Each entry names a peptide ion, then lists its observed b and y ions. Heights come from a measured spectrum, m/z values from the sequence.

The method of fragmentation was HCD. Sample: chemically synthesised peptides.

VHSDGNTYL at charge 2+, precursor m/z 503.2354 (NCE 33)
132.102	66	y_1
237.135	51	b_2
295.165	32	y_2
305.633	4	b_6^2
324.167	14	b_3
356.156	11	b_7^2
439.194	13	b_4
496.215	17	b_5
610.258	73	b_6
711.306	100	b_7
874.369	10	b_8

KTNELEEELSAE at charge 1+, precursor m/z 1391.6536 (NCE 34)
148.060	4	y_1
219.098	2	y_2
230.150	6	b_2
344.193	11	b_3
473.235	36	b_4
586.320	59	b_5
715.362	72	b_6
844.405	68	b_7
919.425	2	y_8
973.447	100	b_8
1086.531	74	b_9
1173.563	35	b_10
1244.600	25	b_11

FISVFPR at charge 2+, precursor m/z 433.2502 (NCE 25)
261.160	14	b_2
272.172	2	y_2
348.192	2	b_3
419.240	8	y_3
518.309	6	y_4
605.341	100	y_5
718.425	5	y_6

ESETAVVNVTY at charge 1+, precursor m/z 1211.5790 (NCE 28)
182.081	1	y_1
217.082	3	b_2
283.129	11	y_2
346.124	5	b_3
382.197	4	y_3
447.172	7	b_4
496.240	4	y_4
518.209	58	b_5
595.309	8	y_5
617.278	100	b_6
694.377	3	y_6
716.346	41	b_7
830.389	40	b_8
929.457	64	b_9
1030.505	7	b_10

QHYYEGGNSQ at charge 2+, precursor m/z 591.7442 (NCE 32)
147.076	100	y_1
234.108	73	y_2
266.125	33	b_2
429.188	44	b_3
592.251	15	b_4
721.294	16	b_5
778.315	16	b_6
835.337	24	b_7
949.380	19	b_8

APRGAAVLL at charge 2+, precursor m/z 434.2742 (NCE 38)
132.102	36	y_1
245.186	17	y_2
325.198	7	b_3
382.220	2	b_4
453.257	12	b_5
524.294	89	b_6
623.362	100	b_7
736.446	11	b_8

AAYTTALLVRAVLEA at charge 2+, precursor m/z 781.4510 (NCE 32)
143.081	15	b_2
219.098	19	y_2
306.145	33	b_3
332.182	20	y_3
407.193	22	b_4
508.240	9	b_5
530.811	14	b_10^2
566.330	11	b_11^2
579.277	17	b_6
658.388	57	y_6
692.361	12	b_7
757.457	84	y_7
805.445	6	b_8
870.541	95	y_8
983.625	100	y_9
1054.662	94	y_10
1060.615	19	b_10
1131.652	39	b_11
1155.710	74	y_11
1230.720	58	b_12
1256.757	47	y_12
1343.805	27	b_13
1419.821	8	y_13

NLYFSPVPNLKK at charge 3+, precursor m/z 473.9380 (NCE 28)
147.113	7	y_1
228.134	22	b_2
275.208	5	y_2
300.197	24	y_5^2
349.732	1	y_6^2
388.292	3	y_3
391.198	14	b_3
398.258	24	y_7^2
441.774	30	y_8^2
502.335	4	y_4
515.308	13	y_9^2
538.266	3	b_4
596.840	24	y_10^2
599.388	100	y_5
625.298	12	b_5
653.382	2	y_11^2
698.456	4	y_6
722.351	4	b_6
795.509	28	y_7
882.541	22	y_8
1029.609	3	y_9

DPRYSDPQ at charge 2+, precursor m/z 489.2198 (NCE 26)
147.076	17	y_1
244.129	77	y_2
359.156	8	y_3
367.659	7	b_6^2
416.185	9	b_7^2
431.706	7	y_7^2
619.283	100	b_5
734.310	51	b_6
831.363	10	b_7

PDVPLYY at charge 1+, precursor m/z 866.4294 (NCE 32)
182.081	4	y_1
213.087	82	b_2
312.155	77	b_3
345.145	100	y_2
409.208	34	b_4
458.229	6	y_3
522.292	22	b_5
555.281	97	y_4
654.350	7	y_5
685.356	13	b_6

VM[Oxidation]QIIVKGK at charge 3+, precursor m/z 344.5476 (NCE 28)
147.113	13	y_1
166.618	1	y_3^2
204.134	74	y_2
216.152	4	y_4^2
247.111	23	b_2
272.694	7	y_5^2
329.237	2	y_6^2
332.229	74	y_3
375.170	65	b_3
393.266	1	y_7^2
431.298	100	y_4
466.784	25	y_8^2
488.254	36	b_4
544.382	64	y_5
601.338	4	b_5
657.466	42	y_6
785.524	4	y_7

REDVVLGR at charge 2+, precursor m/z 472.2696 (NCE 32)
175.119	100	y_1
232.140	7	y_2
286.151	7	b_2
300.161	5	b_5^2
345.224	9	y_3
401.178	72	b_3
444.293	12	y_4
500.246	29	b_4
543.361	67	y_5
599.315	73	b_5
658.388	34	y_6
712.399	38	b_6
769.420	27	b_7
787.431	53	y_7

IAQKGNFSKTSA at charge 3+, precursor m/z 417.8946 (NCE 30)
177.087	31	y_2
185.128	23	b_2
278.135	13	y_3
406.230	23	y_4
470.248	54	y_9^2
493.262	27	y_5
534.278	29	y_10^2
569.796	100	y_11^2
640.330	18	y_6
754.373	11	y_7
811.394	44	y_8
939.489	34	y_9